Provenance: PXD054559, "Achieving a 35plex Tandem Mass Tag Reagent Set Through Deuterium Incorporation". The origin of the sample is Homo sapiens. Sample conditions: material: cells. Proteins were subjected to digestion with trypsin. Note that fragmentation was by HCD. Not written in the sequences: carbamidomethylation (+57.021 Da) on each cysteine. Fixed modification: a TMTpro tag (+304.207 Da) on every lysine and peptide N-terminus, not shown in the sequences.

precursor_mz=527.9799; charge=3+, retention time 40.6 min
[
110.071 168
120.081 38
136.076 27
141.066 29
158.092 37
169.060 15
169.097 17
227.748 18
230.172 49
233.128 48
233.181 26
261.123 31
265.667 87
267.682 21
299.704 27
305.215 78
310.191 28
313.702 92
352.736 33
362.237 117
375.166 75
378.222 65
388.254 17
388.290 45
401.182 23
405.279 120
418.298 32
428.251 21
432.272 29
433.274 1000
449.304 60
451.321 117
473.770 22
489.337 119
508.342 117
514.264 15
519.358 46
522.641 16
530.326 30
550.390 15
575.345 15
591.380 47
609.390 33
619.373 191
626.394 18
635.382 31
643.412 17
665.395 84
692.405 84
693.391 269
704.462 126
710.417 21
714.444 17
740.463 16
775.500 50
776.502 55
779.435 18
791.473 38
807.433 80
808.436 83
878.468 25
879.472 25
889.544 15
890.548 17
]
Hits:
1) GAPYNALT[-18.0106]GK - 85%
Mods: dehydration on T8
Formula: C60[13C]14H118N14[15N]4O19
Calculated monoisotopic mass: 1580.9172 Da
Error: +0.4 ppm
Share of listed intensity explained: 62%
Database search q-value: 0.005
Protein's organism: Homo sapiens
Measured neutral mass: 1580.918 Da
Assignments:
mz,ion
433.274,b2
693.391,b4
704.462,y4
405.279,a2
508.342,y2
451.321,y1
362.237,b1
665.395,a4
808.436,b5+i
807.433,b5
305.215,whole tag
375.166,PYN internal
775.500,y5
233.128,PY-CO internal
591.380,y3
352.736,y4^2
261.123,PY internal
530.326,b3
141.066,T[-18.0106]G internal
136.076,Imm-Y
879.472,b6+i
878.468,b6
779.435,a5
169.097,AP internal
388.254,y5^2
889.544,y6